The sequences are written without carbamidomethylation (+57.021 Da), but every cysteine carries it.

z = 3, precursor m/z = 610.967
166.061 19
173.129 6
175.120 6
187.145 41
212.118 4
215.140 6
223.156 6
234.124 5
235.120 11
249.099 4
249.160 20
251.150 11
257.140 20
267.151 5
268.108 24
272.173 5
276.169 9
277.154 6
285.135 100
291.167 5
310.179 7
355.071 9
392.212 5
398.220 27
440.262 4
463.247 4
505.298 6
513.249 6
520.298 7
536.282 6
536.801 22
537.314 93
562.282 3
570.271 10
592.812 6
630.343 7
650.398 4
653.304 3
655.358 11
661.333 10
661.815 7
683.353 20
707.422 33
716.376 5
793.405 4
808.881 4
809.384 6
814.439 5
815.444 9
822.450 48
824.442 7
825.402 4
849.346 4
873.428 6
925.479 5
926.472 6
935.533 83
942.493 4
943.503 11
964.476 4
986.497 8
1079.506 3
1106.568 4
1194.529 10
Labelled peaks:
* 291.167 = y3
* 392.212 = y4
* 505.298 = y5
* 661.333 = b5
Peptide call: IRFDEYCDNIITSGK
P(correct): 90%
Also possible: n/a
Mods: only the fixed ones | Theoretical neutral mass: 1829.8618 Da | Share of listed intensity explained: 3% | Bonds covered: 4 of 14 | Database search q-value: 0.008 | Stretches of unproven order: I1-E5, Y6-I10, S13-K15
Probably co-isolated: FHLDGIPPAPR (2+), giving y1 175.120, y2 272.173, b2 285.135, b3 398.220, y4 440.262, b4 513.249, y5 537.314, b5 570.271, y6 650.398, b6 683.353, y7 707.422, y8 822.450, y9 935.533

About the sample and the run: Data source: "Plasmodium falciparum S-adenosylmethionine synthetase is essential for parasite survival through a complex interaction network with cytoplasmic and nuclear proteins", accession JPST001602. Conditions of this sample: organism: Plasmodium falciparum; strain: NF54; extract: streptavidin pull-down of biotinylated proteins; method: nanoLC-MS/MS Orbitrap Exploris 480 DDA positive mode. Proteins were cut into peptides with trypsin. Fragmentation technique: HCD.